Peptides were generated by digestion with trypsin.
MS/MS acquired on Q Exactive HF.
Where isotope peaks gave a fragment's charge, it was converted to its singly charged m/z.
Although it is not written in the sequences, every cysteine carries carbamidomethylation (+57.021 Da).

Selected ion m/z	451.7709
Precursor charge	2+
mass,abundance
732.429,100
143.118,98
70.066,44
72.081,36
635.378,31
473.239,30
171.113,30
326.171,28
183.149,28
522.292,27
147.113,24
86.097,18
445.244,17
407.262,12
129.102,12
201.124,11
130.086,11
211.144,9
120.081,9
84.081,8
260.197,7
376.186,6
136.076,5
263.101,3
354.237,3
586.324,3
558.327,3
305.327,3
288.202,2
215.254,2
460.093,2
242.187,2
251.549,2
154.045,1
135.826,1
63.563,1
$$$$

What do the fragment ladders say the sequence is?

The precursor sits at m/z 451.7709 with charge 2+, so the neutral mass is 901.527 Da.

Reading the y ions from the C-terminus, with water plus a proton (19.018) as the start:
y1 147.113: +128.095 = K
y2 260.197: +113.084 = L/I
y3 407.262: +147.065 = F
y4 522.292: +115.030 = D
y5 635.378: +113.086 = L/I
y6 732.429: +97.051 = P
Delta mass, final y ion to intact peptide (MH+): 170.11 = a gap (could be A + V, or G + L/I, in either order)

That gives [gap 170.11]PLDFLK; these steps do not settle the rest. Each L may be isoleucine.

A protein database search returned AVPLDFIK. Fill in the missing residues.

Gap 170.11 -> AV (170.106)
Calculated mass 901.527 Da; observed 901.527 Da.

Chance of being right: 99%
Fragment assignments: 732.43 y6 | 143.12 a2 | 70.07 immonium P | 72.08 immonium V | 635.38 y5 | 473.24 int PLDF | 171.11 b2 | 326.17 int PLD | 183.15 int PL-CO | 522.29 y4 | 147.11 y1 | 86.10 immonium L/I | 407.26 y3 | 129.10 y1-H2O | 130.09 y1-NH3 | 211.14 int PL | 120.08 immonium F | 84.08 immonium K-NH3 | 260.20 y2 | 376.19 int LDF | 263.10 int DF | 586.32 int PLDFI | 242.19 y2-H2O